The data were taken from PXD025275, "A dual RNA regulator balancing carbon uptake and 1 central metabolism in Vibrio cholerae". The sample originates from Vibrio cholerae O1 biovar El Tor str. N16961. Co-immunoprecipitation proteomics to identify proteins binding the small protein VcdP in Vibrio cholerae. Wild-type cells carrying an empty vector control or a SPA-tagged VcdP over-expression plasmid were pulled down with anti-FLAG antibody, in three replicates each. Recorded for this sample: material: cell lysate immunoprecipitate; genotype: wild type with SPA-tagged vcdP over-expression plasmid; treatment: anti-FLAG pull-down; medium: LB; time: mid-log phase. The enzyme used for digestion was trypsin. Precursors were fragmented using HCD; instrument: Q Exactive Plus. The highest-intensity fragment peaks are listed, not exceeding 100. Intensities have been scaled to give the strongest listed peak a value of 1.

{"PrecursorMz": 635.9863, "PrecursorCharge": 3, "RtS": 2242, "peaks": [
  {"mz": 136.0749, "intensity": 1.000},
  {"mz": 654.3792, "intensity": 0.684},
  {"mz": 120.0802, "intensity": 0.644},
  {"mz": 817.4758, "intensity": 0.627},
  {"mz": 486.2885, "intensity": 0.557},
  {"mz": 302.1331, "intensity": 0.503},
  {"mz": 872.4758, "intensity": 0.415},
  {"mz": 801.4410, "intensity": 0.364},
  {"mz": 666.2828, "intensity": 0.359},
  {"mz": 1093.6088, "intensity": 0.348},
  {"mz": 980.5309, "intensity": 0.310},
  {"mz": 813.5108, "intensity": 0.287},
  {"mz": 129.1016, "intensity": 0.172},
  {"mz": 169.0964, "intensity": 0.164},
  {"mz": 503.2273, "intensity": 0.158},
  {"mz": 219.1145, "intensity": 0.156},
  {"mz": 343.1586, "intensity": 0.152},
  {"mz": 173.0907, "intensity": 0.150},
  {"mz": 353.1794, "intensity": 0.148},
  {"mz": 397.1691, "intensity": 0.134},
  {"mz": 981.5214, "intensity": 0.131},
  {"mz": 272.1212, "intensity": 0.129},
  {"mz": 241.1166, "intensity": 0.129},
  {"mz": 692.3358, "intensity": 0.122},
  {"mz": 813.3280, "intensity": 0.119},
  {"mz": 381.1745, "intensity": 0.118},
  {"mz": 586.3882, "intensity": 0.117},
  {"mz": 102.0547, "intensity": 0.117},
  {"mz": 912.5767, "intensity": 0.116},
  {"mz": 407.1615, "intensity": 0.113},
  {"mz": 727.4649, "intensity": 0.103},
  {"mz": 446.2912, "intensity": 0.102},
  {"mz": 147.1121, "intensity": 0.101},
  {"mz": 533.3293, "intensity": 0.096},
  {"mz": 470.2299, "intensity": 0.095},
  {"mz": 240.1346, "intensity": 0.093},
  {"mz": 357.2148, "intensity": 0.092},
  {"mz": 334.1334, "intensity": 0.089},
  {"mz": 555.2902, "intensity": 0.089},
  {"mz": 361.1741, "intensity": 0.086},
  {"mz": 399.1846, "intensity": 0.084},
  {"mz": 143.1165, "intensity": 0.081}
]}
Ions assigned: 147.1121 y1 | 446.2912 y4 | 533.3293 y5 | 817.4758 y8 | 980.5309 y9 | 1093.6088 y10 | 503.2273 b5 | 666.2828 b6 | 813.3280 b7 | 129.1016 y1-H2O | 240.1346 b3-CH4SO | 219.1145 a2 | 136.0749 Imm-Y
Likeliest peptide: M(+15.99)VGAQYM(+15.99)LYGNLSSIVK, 99%
Modified residues: oxidation on M1 and oxidation on M7; Share of listed intensity explained: 38%; Bonds covered: 8 of 16; Protein: Penicillin-binding protein activator LpoB (VC_1894, Q9KQV4); Residues: 137-153; Protein's organism: Vibrio cholerae; Precursor neutral mass: 1904.937 Da; Residues whose order the peaks leave open: M1-Q5, G10-L12, S14-V16